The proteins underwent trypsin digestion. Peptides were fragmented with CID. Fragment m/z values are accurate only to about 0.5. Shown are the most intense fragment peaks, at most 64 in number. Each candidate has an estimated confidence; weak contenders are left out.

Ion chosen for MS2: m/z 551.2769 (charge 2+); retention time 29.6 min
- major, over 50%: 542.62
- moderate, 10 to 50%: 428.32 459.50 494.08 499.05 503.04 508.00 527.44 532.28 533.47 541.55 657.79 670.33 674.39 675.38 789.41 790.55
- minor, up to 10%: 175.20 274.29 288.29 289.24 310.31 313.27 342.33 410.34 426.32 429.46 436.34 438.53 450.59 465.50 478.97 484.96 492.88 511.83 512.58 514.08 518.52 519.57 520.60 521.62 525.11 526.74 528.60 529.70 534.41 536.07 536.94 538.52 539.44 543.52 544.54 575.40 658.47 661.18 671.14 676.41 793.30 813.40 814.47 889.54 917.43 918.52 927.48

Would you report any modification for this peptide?
No modifications to list.

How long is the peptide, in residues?
Residues: 9.

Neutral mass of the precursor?
1100.539 Da, the result of (m/z minus 1.00728) times 2.

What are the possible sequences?
1. PSKDFTHNR [almost certain, 99%]

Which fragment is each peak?
175.20 → y1
289.24 → y2
426.32 → y3
527.44 → y4
674.39 → y5
789.41 → y6
459.50 → y7++
503.04 → y8++
313.27 → b3
428.32 → b4
575.40 → b5
676.41 → b6
813.40 → b7
927.48 → b8
410.34 → b4-H2O
658.47 → b6-H2O
542.62 → p-H2O++
528.60 → y4 isotope
675.38 → y5 isotope
790.55 → y6 isotope
814.47 → b7 isotope